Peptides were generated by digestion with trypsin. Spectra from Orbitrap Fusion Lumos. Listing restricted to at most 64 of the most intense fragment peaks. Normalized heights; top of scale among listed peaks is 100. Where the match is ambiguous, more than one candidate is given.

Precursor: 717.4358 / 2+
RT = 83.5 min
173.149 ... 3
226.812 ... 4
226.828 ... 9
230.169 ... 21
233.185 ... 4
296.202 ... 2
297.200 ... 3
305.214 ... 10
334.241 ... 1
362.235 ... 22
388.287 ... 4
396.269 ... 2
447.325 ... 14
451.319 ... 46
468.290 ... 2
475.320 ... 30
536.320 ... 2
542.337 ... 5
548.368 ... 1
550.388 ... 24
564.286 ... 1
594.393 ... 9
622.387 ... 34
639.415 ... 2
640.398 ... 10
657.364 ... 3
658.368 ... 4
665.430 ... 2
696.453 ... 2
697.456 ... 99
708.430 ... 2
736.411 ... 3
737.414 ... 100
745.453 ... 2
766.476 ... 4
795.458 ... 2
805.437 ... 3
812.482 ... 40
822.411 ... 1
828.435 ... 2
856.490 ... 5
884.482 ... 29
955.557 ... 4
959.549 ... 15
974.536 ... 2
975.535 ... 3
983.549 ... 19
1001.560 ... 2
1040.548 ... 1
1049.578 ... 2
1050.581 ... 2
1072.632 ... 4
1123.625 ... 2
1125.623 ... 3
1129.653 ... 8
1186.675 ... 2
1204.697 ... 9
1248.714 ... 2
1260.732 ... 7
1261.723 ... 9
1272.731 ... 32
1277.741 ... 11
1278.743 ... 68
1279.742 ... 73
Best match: [+304.2071]-GLFN[+0.9840]FVK[+304.2071], probability 99%
Chemical formula: C57[13C]14H110N10[15N]4O16 | Error: -0.3 ppm | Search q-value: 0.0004 | Stretches of unproven order: none
Peaks accounted for:
  305.214 cleaved tag
  334.241 a1
  362.235 b1
  447.325 a2
  451.319 y1
  475.320 b2
  550.388 y2
  594.393 a3
  622.387 b3
  697.456 y3
  708.430 precursor-H2O²⁺
  737.414 b4
  795.458 y4-NH3
  812.482 y4
  856.490 a5
  884.482 b5
  955.557 a6
  959.549 y5
  983.549 b6
  1072.632 y6